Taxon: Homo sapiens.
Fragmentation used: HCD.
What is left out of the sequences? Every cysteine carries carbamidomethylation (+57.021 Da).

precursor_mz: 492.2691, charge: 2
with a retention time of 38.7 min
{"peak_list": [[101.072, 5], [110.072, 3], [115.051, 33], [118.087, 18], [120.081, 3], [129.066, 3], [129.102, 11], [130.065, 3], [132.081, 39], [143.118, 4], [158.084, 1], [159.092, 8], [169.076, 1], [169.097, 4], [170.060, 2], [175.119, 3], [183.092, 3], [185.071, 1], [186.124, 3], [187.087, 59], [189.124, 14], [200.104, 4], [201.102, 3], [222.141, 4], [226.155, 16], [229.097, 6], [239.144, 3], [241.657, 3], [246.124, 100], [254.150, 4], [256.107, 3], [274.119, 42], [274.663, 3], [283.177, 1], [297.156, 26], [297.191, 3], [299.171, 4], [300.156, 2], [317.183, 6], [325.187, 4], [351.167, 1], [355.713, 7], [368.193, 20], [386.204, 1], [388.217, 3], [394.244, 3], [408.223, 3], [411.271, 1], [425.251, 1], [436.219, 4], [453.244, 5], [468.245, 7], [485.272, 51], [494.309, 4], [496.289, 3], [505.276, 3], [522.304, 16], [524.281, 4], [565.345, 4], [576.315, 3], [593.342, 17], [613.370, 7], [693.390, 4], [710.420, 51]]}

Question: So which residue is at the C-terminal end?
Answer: Valine [V].

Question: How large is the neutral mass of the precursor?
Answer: The calculation (m/z − 1.00728) × 2 returns 982.524 Da.

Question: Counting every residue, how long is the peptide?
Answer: Peptide length = 9 residues.

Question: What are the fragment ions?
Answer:
- y1, 118.087
- y2, 189.124
- y3, 317.183
- y4, 388.217
- y5, 485.272
- y6, 613.370
- y7, 710.420
- y7^2, 355.713
- b2, 274.119
- y3-H2O, 299.171
- y3-NH3, 300.156
- y5-NH3, 468.245
- y7-NH3, 693.390
- b2-H2O, 256.107
- a2, 246.124
- int PA, 169.097
- int AQ, 200.104
- int PK, 226.155
- int PAQ, 297.156
- int KPA, 297.191
- int PAQA, 368.193
- int PKPA, 394.244
- int KPAQ, 425.251
- int PKPAQ, 522.304
- int PKPAQA, 593.342
- imm(Q), 101.072
- imm(W), 159.092

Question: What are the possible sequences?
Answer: SWPKPAQAV
ID confidence: confident, 99%
Competing matches: none close

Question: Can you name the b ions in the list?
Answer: b2.

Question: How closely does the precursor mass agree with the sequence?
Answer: Referenced to the computed m/z of 492.2691, the error is 0.0 ppm.

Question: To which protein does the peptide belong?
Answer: 17-beta-hydroxysteroid dehydrogenase type 6 (HSD17B6, O14756), residues 309 to 317.